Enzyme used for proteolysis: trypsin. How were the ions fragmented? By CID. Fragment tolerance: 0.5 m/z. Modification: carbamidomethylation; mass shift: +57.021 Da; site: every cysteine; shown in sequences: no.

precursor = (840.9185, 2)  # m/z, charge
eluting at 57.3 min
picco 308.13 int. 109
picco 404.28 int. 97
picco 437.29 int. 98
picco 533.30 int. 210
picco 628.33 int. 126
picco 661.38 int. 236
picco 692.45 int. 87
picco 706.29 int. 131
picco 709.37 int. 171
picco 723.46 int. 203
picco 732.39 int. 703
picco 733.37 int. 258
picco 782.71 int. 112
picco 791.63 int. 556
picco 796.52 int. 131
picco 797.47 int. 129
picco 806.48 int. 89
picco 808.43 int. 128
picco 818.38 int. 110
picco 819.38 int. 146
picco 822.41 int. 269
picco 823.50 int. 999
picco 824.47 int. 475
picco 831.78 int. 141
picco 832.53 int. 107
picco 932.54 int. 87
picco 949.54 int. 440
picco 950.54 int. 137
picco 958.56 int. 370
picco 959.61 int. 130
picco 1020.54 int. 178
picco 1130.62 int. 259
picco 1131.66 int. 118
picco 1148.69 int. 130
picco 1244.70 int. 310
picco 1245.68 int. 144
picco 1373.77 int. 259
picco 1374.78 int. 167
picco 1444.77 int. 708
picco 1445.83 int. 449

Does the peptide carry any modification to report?
Modifications to report: none.

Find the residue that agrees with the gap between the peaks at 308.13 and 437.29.
Observed 129.16, residue mass 129.04, matched to glutamate (E).

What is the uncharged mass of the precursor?
The calculation (m/z − 1.00728) × 2 returns 1679.822 Da.

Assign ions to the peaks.
- y3 +QTR, 404.28
- y5 +QE, 661.38
- y6 +A, 732.39
- y8 +II, 958.56
- y11 +NGD, 1244.70
- y12 +E, 1373.77
- y13 +A, 1444.77
- y14 2+ +H, 791.63
- b3 +VHA, 308.13
- b4 +E, 437.29
- b9, 949.54
- b10 +A, 1020.54
- b11 +Q, 1148.69
- b7-NH3, 706.29
- b8-H2O, 818.38
- b8-NH3, 819.38
- b9-NH3, 932.54
- a8, 808.43
- y4 or b5-H2O, 533.30
- y10 or b11-H2O, 1130.62
- parent-H2O 2+, 831.78
- y6 13C, 733.37
- b9 13C, 950.54
- y8 13C, 959.61
- y11 13C, 1245.68
- y12 13C, 1374.78
- y13 13C, 1445.83

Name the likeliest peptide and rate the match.
VHAENGDIIAQEQTR - 0.99

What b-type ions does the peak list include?
b3, b4, b9, b10 and b11.